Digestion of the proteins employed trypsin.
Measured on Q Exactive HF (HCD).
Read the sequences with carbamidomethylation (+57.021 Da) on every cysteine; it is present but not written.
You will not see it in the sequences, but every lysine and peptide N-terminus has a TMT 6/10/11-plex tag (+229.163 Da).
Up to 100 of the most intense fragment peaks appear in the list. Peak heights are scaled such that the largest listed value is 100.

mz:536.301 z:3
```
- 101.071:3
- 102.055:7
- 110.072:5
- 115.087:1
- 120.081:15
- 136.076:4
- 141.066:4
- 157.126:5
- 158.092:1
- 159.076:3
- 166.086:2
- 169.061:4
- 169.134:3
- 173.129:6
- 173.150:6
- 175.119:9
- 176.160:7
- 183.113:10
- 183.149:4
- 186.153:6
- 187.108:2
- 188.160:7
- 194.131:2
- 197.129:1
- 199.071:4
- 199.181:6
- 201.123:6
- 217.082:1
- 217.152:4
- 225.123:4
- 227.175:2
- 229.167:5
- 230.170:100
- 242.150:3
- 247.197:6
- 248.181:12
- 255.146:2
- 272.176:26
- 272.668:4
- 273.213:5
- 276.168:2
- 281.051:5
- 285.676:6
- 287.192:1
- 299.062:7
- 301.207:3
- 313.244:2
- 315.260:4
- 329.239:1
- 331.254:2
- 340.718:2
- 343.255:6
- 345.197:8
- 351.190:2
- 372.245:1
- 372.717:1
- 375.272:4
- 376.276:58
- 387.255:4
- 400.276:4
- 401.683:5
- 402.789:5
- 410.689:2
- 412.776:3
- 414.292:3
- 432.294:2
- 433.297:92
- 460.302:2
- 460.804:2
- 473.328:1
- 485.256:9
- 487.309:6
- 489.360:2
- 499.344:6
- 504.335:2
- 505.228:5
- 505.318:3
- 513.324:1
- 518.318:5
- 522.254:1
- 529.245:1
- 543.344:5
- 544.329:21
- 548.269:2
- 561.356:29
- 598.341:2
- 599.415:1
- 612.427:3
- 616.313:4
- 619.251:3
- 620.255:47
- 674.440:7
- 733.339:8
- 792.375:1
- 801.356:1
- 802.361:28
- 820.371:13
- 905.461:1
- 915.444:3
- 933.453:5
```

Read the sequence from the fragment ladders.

The precursor's neutral mass is 1605.881 Da, given m/z 536.301 and charge 3+.

y ladder as read from the C-terminus, with water plus a proton (19.018) as the base:
y1 376.276: +357.258 = K(+229.16)
y2 433.297: +57.021 = G
y3 561.356: +128.059 = Q
y4 674.440: +113.084 = L/I
Intact peptide (MH+) less the final y ion: 932.45 = a stretch of undetermined residues

The b ions, taken from the N-terminus, build up from a proton (1.007):
b1 345.197: +344.190 = D with the terminal +229.16
b2 505.228: +160.031 = C(+57.02)
b3 620.255: +115.027 = D
b4 733.339: +113.084 = L/I
b5 820.371: +87.032 = S
b6 933.453: +113.082 = L/I

Match: DCDLSIIQGK, calculated mass 1605.880 Da. These steps cannot tell L from I.

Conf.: secure, 99%
Fragment ions: 376.28 [y(1) +K], 433.30 [y(2) +G], 217.15 [y(2)^2], 561.36 [y(3) +Q], 674.44 [y(4) +I], 345.20 [b(1) +D], 505.23 [b(2) +C], 620.26 [b(3) +D], 733.34 [b(4) +L], 820.37 [b(5) +S], 933.45 [b(6) +I], 543.34 [y(3)-H2O], 544.33 [y(3)-NH3], 272.67 [y(3)-NH3^2], 802.36 [b(5)-H2O], 915.44 [b(6)-H2O], 792.38 [a(5)], 905.46 [a(6)], 173.13 [int LS-CO], 183.11 [int LS-H2O], 199.18 [int II-CO], 201.12 [int LS], 227.18 [int II], 242.15 [int IQ], 101.07 [Imm-Q], 230.17 [whole tag]